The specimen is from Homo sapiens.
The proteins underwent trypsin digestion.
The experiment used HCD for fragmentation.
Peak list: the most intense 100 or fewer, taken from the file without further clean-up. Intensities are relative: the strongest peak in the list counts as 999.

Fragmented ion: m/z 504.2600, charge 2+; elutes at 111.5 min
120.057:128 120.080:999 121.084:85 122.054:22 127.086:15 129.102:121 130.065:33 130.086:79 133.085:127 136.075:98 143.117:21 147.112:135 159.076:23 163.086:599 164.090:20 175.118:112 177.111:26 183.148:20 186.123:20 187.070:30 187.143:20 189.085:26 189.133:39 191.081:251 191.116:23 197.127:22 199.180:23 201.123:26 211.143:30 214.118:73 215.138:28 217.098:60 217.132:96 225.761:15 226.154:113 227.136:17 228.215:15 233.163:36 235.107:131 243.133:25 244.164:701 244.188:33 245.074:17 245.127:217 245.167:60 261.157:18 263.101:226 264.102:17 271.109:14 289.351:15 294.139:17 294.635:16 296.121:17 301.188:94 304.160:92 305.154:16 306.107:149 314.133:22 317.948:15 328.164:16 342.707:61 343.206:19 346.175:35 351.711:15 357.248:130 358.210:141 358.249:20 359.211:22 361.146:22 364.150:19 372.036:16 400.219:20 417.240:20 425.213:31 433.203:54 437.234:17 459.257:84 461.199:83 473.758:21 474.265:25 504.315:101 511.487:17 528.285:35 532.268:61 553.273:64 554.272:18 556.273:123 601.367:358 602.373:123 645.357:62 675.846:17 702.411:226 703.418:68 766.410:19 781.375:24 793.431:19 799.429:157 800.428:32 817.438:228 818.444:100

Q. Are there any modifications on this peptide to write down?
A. Yes, the peptide carries carbamylation on the N-terminus.

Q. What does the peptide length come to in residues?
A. Residues: 8.

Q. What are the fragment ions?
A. 120.080 = imm(F) | 121.084 = imm(F) isotope | 129.102 = y1-H2O | 130.086 = y1-NH3 | 147.112 = y1 | 163.086 = a1 | 164.090 = a1 isotope | 183.148 = int(LP-CO) | 191.081 = b1 | 211.143 = int(LP) | 217.132 = int(PF-CO) | 226.154 = y2-H2O | 227.136 = y2-NH3 | 233.163 = int(FL-CO) | 244.164 = y2 | 245.127 = int(PF) | 261.157 = int(FL) | 296.121 = int(DTP-H2O) | 301.188 = y5^2 | 306.107 = b2 | 314.133 = int(DTP) | 328.164 = int(TPF-H2O) | 342.707 = y6-H2O^2 | 343.206 = y6-H2O^2 isotope | 346.175 = int(TPF) | 351.711 = y6^2 | 357.248 = y3 | 358.210 = int(PFL) | 358.249 = y3 isotope | 359.211 = int(PFL) isotope | 400.219 = y7-H2O^2 | 459.257 = int(TPFL) | 461.199 = int(DTPF) | 601.367 = y5 | 602.373 = y5 isotope | 702.411 = y6 | 703.418 = y6 isotope | 799.429 = y7-H2O | 800.428 = y7-H2O isotope | 817.438 = y7 | 818.444 = y7 isotope

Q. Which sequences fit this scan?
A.
1) (carb)-FDTPFLPK - 99%

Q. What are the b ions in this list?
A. b1 and b2.

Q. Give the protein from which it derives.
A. Ribosomal RNA processing protein 1 homolog B (RRP1B, Q14684), residues 645 to 652.

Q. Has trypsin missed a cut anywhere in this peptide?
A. It has none.